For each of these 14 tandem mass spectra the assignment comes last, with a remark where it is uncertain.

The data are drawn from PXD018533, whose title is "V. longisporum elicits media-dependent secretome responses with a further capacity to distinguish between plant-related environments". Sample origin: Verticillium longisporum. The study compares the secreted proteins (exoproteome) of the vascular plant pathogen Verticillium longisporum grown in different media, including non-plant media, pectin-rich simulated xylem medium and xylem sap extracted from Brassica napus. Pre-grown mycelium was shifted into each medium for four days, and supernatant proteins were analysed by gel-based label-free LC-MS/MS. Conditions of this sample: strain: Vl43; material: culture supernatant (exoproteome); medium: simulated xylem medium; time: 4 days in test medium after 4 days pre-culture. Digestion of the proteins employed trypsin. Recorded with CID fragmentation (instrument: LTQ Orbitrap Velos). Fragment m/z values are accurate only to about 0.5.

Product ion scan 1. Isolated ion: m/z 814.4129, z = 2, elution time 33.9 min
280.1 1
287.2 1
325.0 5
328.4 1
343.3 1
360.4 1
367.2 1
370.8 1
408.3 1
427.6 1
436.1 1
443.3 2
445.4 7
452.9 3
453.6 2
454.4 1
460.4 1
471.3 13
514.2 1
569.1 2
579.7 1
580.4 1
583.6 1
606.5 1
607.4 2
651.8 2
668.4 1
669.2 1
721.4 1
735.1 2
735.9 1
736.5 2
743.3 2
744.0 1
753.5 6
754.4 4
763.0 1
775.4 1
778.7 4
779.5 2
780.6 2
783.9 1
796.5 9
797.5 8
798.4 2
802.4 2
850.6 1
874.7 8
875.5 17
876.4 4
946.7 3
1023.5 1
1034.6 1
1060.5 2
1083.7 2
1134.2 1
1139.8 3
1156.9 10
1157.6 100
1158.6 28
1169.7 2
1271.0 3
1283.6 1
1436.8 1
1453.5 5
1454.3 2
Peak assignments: {"y5": 607.4, "y8 +PGN": 875.5, "y9 +A": 946.7, "y11 +PN": 1157.6, "b5": 471.3, "b8 +PNA": 753.5, "b8 M+1": 754.4, "y8 M+1": 876.4, "y11 M+1": 1158.6}
Likeliest peptide: AAQSLPNAPGNFN[Deamidated]AVR
ID confidence: 80%
Close rivals: AAQSLPNAPGN[Deamidated]FNAVR, probability 20%

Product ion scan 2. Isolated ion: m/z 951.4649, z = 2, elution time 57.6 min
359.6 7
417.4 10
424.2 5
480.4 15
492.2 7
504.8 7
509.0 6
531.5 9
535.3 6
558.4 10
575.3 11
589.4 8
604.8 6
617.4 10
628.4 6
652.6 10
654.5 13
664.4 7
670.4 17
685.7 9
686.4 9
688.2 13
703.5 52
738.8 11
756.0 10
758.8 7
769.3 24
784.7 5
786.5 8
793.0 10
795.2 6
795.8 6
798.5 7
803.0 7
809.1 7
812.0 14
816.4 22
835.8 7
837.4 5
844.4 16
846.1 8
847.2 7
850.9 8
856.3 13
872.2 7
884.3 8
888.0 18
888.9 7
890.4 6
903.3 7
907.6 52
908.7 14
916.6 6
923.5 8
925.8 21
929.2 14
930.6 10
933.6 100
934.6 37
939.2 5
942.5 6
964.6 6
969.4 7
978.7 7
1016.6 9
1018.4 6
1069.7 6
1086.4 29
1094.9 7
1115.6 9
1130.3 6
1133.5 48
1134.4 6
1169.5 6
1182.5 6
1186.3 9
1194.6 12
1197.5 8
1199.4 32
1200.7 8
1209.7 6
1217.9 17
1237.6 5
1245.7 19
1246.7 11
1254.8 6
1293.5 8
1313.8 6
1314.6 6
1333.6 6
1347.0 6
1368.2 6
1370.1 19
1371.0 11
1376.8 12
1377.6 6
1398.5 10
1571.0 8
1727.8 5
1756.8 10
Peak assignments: {"y4": 417.4, "y5 +N": 531.5, "y7 +N[Deamidated]G": 703.5, "y8 +L": 816.4, "y10 +WM": 1133.5, "y15++": 844.4, "b6": 670.4, "b7 +V": 769.3, "b9 +WM": 1086.4, "b10 +L": 1199.4, "b16": 1727.8, "b10-NH3": 1182.5, "p-H2O++": 942.5, "y10 M+1": 1134.4}
Likeliest peptide: DVVIENVWMLN[Deamidated]GNNGAR
ID confidence: 40%
Close rivals: DVVIENVWMLNGNN[Deamidated]GAR, probability 35%; DVVIENVWMLNGN[Deamidated]NGAR, probability 20%

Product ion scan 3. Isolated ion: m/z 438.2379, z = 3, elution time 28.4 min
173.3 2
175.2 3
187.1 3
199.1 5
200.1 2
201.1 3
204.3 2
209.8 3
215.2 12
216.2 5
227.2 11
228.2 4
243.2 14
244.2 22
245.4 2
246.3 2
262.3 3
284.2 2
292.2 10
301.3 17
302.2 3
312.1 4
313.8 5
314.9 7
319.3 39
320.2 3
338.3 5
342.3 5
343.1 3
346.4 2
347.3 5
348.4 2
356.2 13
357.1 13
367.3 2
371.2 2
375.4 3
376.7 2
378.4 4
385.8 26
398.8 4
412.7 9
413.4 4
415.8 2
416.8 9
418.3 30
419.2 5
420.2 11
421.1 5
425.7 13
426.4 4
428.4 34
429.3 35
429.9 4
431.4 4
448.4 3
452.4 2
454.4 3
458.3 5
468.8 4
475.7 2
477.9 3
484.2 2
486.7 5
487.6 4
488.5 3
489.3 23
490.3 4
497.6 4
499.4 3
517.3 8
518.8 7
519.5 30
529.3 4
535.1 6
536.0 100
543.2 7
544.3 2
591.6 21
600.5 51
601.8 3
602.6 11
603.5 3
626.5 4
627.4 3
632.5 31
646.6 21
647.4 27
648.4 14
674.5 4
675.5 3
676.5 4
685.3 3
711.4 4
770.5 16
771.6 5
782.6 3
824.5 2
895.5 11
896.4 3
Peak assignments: {"y1 +R": 175.2, "y2 +S": 262.3, "y3 +G": 319.3, "y4 +V": 418.3, "y5 +A": 489.3, "y8 +PAL": 770.5, "y8++": 385.8, "y10++ +YH": 536.0, "y11++ +Q[Deamidated]": 600.5, "b2 +IQ[Deamidated]": 243.2, "b4 +YH": 543.2, "b6 +PA": 711.4, "b6++": 356.2, "b7 +L": 824.5, "b7++": 412.7, "b8 +A": 895.5, "y2-H2O": 244.2, "y3-H2O": 301.3, "b10-H2O++": 517.3, "a2": 215.2, "y4 M+1": 419.2, "y5 M+1": 490.3, "b4 M+1": 544.3, "y8 M+1": 771.6, "b8 M+1": 896.4}
Likeliest peptide: IQ[Deamidated]YHPALAVGSR
ID confidence: 98%

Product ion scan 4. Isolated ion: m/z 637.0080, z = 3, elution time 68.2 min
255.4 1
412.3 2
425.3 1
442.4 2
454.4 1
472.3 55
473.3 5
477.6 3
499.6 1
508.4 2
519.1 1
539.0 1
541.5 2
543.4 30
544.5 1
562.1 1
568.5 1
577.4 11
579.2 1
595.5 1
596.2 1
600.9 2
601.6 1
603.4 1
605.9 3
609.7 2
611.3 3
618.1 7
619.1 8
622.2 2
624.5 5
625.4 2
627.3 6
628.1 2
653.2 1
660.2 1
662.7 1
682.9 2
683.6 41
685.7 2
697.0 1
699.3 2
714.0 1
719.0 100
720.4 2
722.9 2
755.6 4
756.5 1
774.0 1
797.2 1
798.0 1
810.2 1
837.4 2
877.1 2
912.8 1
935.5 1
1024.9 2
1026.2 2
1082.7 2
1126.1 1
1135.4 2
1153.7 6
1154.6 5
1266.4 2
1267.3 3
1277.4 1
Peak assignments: {"y4": 472.3, "y5 +A": 543.4, "y7 +LV": 755.6, "y9++ +GA": 442.4, "y12++ +TIL": 605.9, "b11": 1154.6, "b11++": 577.4, "b13++ +LV": 683.6, "b14++ +A": 719.0, "y6-H2O": 624.5, "b5-NH3": 611.3, "y4 M+1": 473.3, "y5 M+1": 544.5, "y7 M+1": 756.5}
Likeliest peptide: DGYQ[Deamidated]YATILGALVAPLSR
ID confidence: 40%

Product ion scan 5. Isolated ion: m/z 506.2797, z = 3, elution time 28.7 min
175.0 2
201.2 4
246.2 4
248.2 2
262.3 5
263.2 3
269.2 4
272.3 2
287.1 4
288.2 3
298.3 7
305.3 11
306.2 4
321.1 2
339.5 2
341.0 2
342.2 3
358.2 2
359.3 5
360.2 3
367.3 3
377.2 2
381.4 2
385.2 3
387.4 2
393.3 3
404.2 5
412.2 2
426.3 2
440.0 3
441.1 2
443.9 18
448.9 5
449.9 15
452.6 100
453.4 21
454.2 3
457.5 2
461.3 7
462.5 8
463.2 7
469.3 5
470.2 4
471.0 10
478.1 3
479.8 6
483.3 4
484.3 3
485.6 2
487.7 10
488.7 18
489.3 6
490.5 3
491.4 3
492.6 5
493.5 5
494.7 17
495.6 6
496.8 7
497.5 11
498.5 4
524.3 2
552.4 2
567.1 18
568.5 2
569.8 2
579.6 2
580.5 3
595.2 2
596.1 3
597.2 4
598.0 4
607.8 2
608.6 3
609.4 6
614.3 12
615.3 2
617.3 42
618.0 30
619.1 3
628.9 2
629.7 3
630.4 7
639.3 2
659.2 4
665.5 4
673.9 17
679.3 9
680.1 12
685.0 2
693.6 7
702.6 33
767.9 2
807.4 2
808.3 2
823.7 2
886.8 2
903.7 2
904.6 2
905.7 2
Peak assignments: {"y1 +R": 175.0, "y4 +HIV": 524.3, "y5 +N[Deamidated]": 639.3, "y8++ +PPA": 452.6, "y10++ +NN": 567.1, "y11++ +T": 617.3, "y12++ +I": 673.9, "y12+++": 449.9, "y13++ +G": 702.6, "b4": 385.2, "b10++": 497.5}
Likeliest peptide: LGITNNPPAN[Deamidated]HIVR
ID confidence: 65%
Close rivals: LGITNN[Deamidated]PPANHIVR, probability 15%; LGITN[Deamidated]NPPANHIVR, probability 15%

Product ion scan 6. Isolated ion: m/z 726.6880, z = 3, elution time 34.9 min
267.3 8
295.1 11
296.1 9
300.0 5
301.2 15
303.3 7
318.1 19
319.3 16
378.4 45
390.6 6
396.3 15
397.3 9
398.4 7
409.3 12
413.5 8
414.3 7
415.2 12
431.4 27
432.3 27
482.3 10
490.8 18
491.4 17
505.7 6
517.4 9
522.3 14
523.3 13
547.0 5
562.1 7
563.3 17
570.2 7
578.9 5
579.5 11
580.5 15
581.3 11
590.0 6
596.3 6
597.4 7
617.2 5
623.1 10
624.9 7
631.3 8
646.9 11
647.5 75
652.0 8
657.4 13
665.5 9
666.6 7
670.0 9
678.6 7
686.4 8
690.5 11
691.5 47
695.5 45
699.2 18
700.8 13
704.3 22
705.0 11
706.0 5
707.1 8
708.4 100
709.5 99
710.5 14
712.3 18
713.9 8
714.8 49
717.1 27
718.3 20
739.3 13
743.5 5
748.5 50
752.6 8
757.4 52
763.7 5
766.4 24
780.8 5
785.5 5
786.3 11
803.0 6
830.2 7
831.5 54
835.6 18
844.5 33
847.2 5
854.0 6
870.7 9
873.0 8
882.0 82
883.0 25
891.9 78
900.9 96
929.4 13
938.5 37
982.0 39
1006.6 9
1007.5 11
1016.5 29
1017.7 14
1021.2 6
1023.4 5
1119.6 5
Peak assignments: {"y3 +GC[Propionamide]K": 378.4, "y4 +L": 491.4, "y6 +GV": 647.5, "y13++": 714.8, "y15++ +PH": 831.5, "y16++ +T": 882.0, "y17++ +I": 938.5, "y18++ +S": 982.0, "b6": 517.4, "b11++": 579.5, "b12++ +S": 623.1, "b15++ +SSI": 766.4, "b17++ +GV": 844.5, "b18++ +L": 900.9, "b20++ +GC[Propionamide]": 1016.5, "y7-NH3": 743.5, "b7-H2O": 596.3, "b15-H2O++": 757.4, "b17-H2O++": 835.6, "b18-H2O++": 891.9, "b19++ or y17-H2O++": 929.4}
Likeliest peptide: GSASITPHDQYSSSIGVLGC[Propionamide]K
ID confidence: 75%

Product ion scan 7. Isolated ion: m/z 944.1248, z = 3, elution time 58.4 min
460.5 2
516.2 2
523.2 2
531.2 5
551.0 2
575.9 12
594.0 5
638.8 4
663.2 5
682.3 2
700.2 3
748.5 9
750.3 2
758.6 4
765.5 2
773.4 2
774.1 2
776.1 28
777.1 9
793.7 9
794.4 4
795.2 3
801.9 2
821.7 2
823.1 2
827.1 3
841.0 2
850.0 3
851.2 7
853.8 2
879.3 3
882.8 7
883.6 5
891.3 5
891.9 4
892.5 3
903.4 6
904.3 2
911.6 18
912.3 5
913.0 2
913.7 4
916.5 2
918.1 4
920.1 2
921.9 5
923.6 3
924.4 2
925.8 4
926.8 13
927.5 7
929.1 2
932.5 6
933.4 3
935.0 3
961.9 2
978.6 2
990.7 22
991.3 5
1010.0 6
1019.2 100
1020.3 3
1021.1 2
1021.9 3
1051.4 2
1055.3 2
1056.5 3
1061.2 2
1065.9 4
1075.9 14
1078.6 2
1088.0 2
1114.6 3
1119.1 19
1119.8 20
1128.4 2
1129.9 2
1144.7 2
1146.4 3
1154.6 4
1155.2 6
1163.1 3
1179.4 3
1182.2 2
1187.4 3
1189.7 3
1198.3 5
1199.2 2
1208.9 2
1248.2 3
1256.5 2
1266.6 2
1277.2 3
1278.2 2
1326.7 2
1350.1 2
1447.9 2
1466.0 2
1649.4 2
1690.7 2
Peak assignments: {"y12++": 748.5, "y16++": 911.6, "y18++ +SA": 990.7, "y19++ +G": 1019.2, "y20++ +L": 1075.9, "y21++ +S": 1119.1, "y22++ +A": 1154.6, "y23++ +S": 1198.3, "b4": 523.2, "b7 +ASL": 794.4, "b18++": 891.9, "b6-H2O": 663.2, "b10-H2O": 991.3}
Likeliest peptide: [Formyl]-DEYSASLGSAGLVGYGINYEHYIVPK
ID confidence: 40%

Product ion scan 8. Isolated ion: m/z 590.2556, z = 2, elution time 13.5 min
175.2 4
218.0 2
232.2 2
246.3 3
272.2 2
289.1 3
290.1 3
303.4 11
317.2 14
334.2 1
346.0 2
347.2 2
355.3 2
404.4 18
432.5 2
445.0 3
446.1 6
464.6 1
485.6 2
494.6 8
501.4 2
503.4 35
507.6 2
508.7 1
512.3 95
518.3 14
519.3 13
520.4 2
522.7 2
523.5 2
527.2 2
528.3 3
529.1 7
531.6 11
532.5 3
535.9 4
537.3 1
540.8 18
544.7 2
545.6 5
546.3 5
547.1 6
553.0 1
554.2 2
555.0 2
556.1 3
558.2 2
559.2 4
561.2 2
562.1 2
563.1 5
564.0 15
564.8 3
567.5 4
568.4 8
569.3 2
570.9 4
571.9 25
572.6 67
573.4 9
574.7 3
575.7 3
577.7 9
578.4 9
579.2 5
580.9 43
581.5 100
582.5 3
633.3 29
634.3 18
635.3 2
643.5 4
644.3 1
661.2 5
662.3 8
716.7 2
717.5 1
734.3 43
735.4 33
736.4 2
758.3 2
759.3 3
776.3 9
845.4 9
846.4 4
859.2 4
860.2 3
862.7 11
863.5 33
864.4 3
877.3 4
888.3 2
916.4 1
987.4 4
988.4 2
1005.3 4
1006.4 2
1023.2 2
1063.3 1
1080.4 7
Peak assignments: {"y1 +R": 175.2, "y2 +A": 246.3, "y3 +G": 303.4, "y4 +T": 404.4, "y5 +N": 518.3, "y6 +D": 633.3, "y7 +T": 734.3, "y8 +Q[Deamidated]": 863.5, "y9++ +C[Carbamidomethyl]": 512.3, "y10 +G": 1080.4, "y10++": 540.8, "b3 +VGC[Carbamidomethyl]": 317.2, "b4 +Q[Deamidated]": 446.1, "b6 +TD": 662.3, "b7 +N": 776.3, "y8-H2O": 845.4, "y9-H2O++": 503.4, "b7-NH3": 759.3, "b10-H2O": 987.4, "a3": 289.1, "p-H2O++": 581.5, "y8 M+1": 864.4}
Likeliest peptide: VGC[Carbamidomethyl]Q[Deamidated]TDNTGAR
ID confidence: 60%
Close rivals: VGC[Carbamidomethyl]QTDN[Deamidated]TGAR, probability 40%

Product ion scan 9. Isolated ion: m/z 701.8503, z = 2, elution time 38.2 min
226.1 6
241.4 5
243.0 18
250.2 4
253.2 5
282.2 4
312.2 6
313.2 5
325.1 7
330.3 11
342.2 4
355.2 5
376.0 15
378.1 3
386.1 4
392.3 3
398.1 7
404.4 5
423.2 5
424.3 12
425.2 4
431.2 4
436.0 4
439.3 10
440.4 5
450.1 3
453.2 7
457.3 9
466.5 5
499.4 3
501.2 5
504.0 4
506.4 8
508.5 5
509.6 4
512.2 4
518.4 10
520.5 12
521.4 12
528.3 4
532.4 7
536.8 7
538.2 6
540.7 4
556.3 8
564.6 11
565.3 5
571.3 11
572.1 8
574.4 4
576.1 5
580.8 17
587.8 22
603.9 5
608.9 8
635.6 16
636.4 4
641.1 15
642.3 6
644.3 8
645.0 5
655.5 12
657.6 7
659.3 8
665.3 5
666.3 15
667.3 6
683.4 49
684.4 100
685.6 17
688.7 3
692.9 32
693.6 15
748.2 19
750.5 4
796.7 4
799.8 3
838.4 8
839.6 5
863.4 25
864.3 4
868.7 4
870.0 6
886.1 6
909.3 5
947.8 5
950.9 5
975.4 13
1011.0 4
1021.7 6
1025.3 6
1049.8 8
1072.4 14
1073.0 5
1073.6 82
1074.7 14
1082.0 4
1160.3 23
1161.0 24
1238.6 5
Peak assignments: {"y6": 635.6, "y8 +N[Deamidated]L": 863.4, "y10 +PI": 1073.6, "y11++ +S": 580.8, "b2 +NQ": 243.0, "b3 +S": 330.3, "b6 +PIN[Deamidated]": 655.5, "b2-NH3": 226.1, "b3-H2O": 312.2, "b7-H2O": 750.5, "b12-H2O": 1238.6, "p-H2O++": 692.9, "y6 M+1": 636.4, "y8 M+1": 864.3, "y10 M+1": 1074.7}
Likeliest peptide: NQSPIN[Deamidated]LASSGWK
ID confidence: 98%

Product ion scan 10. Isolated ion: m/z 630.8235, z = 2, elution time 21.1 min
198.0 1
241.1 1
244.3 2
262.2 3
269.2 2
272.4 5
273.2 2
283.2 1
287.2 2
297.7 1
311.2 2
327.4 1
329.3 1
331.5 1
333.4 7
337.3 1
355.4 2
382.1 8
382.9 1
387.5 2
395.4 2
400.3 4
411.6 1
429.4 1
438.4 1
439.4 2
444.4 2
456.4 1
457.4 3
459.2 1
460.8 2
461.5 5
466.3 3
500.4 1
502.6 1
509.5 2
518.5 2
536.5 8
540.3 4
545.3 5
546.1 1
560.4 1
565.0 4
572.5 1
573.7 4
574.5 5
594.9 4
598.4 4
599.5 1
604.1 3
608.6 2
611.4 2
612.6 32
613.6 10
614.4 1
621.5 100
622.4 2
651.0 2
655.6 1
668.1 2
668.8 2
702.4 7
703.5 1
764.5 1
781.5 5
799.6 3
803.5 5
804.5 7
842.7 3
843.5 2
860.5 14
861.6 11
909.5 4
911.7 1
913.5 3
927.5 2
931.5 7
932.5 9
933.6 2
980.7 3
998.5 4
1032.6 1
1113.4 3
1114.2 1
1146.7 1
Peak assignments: {"y2 +DK": 262.2, "y3 +A": 333.4, "y4 +Q": 461.5, "y5 +L": 574.5, "y6 +Q": 702.4, "y7 +T": 803.5, "y8 +G": 860.5, "y9 +A": 931.5, "y9++": 466.3, "y11++ +GT": 545.3, "b5": 400.3, "b6 +G": 457.4, "b9 +TQL": 799.6, "b10 +Q": 927.5, "b11 +A": 998.5, "b12 +D": 1113.4, "y4-NH3": 444.4, "y8-H2O": 842.7, "y9-H2O": 913.5, "b4-H2O": 311.2, "b6-H2O": 439.4, "b7-H2O": 540.3, "b9-H2O": 781.5, "b10-H2O": 909.5, "b11-H2O": 980.7, "p-H2O++": 621.5, "y6 M+1": 703.5}
Likeliest peptide: IGGTAGTQLQADK as its M+1 isotope
ID confidence: 90%

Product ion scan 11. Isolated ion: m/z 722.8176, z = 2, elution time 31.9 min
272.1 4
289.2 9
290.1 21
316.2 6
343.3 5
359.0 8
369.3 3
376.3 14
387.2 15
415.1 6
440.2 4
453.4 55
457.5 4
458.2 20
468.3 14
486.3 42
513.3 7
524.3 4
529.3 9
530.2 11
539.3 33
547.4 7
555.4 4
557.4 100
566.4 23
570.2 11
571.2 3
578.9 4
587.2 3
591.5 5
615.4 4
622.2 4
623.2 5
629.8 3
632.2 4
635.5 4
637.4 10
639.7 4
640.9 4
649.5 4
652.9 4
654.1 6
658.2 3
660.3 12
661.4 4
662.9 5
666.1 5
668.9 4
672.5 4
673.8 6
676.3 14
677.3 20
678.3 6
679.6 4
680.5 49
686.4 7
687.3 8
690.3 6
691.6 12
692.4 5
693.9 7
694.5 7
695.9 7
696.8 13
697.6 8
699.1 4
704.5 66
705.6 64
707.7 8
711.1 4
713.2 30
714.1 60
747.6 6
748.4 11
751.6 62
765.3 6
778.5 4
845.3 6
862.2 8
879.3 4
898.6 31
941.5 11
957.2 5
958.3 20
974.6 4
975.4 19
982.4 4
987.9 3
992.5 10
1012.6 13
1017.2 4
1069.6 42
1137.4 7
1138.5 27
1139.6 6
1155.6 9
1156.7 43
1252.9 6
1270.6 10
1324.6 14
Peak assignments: {"y2 +DR": 290.1, "y3 +Y": 453.4, "y4 +L": 566.4, "y5 +N": 680.5, "y6 +A": 751.6, "y7 +F": 898.6, "y8 +N": 1012.6, "y9 +G": 1069.6, "y10 +S": 1156.7, "b2 +C[Propionamide]N": 289.2, "b3 +S": 376.3, "b5 +GN": 547.4, "b6 +F": 694.5, "b7 +A": 765.3, "b8 +N": 879.3, "b9 +L": 992.5, "b10 +Y": 1155.6, "b2-NH3": 272.1, "b5-H2O": 529.3, "b5-NH3": 530.2, "b6-H2O": 676.3, "b6-NH3": 677.3, "b7-NH3": 748.4, "b9-H2O": 974.6, "b9-NH3": 975.4, "b10-NH3": 1138.5, "y11 or b11": 1270.6, "p-H2O++": 714.1, "b6-NH3 M+1": 678.3}
Likeliest peptide: C[Propionamide]NSGNFANLYDR
ID confidence: 85%

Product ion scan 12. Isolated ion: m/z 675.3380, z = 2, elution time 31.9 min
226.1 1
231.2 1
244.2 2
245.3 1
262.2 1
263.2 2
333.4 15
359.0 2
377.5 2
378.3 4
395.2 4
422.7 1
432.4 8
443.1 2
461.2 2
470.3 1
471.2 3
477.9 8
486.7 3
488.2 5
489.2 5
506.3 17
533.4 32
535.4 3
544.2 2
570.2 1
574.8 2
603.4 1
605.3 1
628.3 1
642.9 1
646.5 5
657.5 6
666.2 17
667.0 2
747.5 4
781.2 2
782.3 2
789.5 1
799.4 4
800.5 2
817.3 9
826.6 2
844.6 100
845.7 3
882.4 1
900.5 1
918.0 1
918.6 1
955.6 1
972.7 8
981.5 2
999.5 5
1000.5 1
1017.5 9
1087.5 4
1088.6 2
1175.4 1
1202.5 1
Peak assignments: {"y3 +GTR": 333.4, "y4 +V": 432.4, "y5 +T": 533.4, "y6 +I": 646.5, "y7 +T": 747.5, "y8 +P": 844.6, "y9 +Q": 972.7, "y10 +D": 1087.5, "b3 +FN[Deamidated]D": 378.3, "b4 +Q": 506.3, "b7 +PTI": 817.3, "b9 +TV": 1017.5, "y9-H2O++": 477.9, "y10-H2O++": 535.4, "b4-H2O": 488.2, "b7-H2O": 799.4, "b9-H2O": 999.5, "p-H2O++": 666.2, "y8 M+1": 845.7, "y10 M+1": 1088.6}
Likeliest peptide: FN[Deamidated]DQPTITVGTR
ID confidence: 95%

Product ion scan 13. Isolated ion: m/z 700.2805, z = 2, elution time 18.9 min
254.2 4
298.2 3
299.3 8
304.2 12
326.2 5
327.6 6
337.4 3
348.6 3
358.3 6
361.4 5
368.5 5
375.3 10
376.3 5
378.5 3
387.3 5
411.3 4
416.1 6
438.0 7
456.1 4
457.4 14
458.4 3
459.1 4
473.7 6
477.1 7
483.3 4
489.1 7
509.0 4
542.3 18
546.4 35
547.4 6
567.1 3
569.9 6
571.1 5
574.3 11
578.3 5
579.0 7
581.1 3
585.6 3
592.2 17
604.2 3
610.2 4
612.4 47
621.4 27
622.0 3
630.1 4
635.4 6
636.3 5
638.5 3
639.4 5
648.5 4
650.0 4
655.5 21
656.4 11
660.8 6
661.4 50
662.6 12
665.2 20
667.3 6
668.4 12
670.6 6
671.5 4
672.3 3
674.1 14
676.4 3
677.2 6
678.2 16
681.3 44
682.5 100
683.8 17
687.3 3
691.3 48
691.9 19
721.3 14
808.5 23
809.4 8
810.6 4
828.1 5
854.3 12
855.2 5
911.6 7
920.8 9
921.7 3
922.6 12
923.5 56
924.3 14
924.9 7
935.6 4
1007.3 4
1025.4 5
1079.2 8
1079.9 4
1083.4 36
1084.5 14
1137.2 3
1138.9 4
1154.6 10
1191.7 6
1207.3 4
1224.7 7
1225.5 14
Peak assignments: {"y2 +ER": 304.2, "y3 +A": 375.3, "y5 +GN": 546.4, "y6 +D": 661.4, "y7 +F": 808.5, "y8 +N[Deamidated]": 923.5, "y9 +C[Carbamidomethyl]": 1083.4, "y9++": 542.3, "y10 +A": 1154.6, "y11++ +S": 621.4, "b6": 592.2, "b8 +FD": 854.3, "b10 +GN": 1025.4, "b12 +AE": 1225.5, "y3-NH3": 358.3, "y11-H2O++": 612.4, "b4-H2O": 299.3, "b6-H2O": 574.3, "b7-H2O": 721.3, "p-H2O++": 691.3, "y5 M+1": 547.4, "y6 M+1": 662.6, "y7 M+1": 809.4, "b8 M+1": 855.2, "y8 M+1": 924.3, "y9 M+1": 1084.5}
Likeliest peptide: ASSAC[Carbamidomethyl]N[Deamidated]FDGNAER
ID confidence: 99%

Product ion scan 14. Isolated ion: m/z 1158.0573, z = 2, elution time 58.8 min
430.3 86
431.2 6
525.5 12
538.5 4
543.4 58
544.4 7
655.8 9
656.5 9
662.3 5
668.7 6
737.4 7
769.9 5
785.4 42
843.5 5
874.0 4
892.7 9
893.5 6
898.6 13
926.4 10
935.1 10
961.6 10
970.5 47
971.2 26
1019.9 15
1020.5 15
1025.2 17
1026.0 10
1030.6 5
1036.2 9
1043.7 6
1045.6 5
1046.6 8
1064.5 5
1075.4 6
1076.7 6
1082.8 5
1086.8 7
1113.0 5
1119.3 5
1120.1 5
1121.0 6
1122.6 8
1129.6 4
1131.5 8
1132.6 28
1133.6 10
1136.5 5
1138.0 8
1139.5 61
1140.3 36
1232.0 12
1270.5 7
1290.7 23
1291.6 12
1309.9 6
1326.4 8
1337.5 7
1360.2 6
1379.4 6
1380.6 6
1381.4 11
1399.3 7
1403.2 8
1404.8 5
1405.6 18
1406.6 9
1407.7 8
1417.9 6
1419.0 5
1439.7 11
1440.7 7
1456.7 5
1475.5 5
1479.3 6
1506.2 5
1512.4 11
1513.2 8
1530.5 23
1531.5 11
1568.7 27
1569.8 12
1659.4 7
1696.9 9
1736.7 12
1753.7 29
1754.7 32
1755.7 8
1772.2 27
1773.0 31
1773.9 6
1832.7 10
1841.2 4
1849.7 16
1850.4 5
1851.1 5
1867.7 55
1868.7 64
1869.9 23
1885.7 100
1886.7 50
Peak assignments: {"y4": 430.3, "y5 +L": 543.4, "y6 +I": 656.5, "y7 +E": 785.4, "y8 +I": 898.6, "y9 +F": 1045.6, "y10 +S": 1132.6, "y12 +GT": 1290.7, "y13 +D": 1405.6, "y14 +Y": 1568.7, "y15 +Q": 1696.9, "y16 +G": 1753.7, "y17++ +N[Deamidated]": 935.1, "y18++ +A": 970.5, "y19++ +V": 1019.9, "b9": 1025.2, "b12 +GTS": 1270.5, "b14 +FI": 1530.5, "b17 +EIL": 1885.7, "y16-NH3": 1736.7, "b10-H2O": 1064.5, "b17-H2O": 1867.7, "y4 M+1": 431.2, "y5 M+1": 544.4, "y10 M+1": 1133.6, "y12 M+1": 1291.6, "y13 M+1": 1406.6, "b14 M+1": 1531.5, "y14 M+1": 1569.8, "y16 M+1": 1754.7, "b17 M+1": 1886.7}
Likeliest peptide: EFVAN[Deamidated]GQYDGTSFIEILPEGK
ID confidence: 98%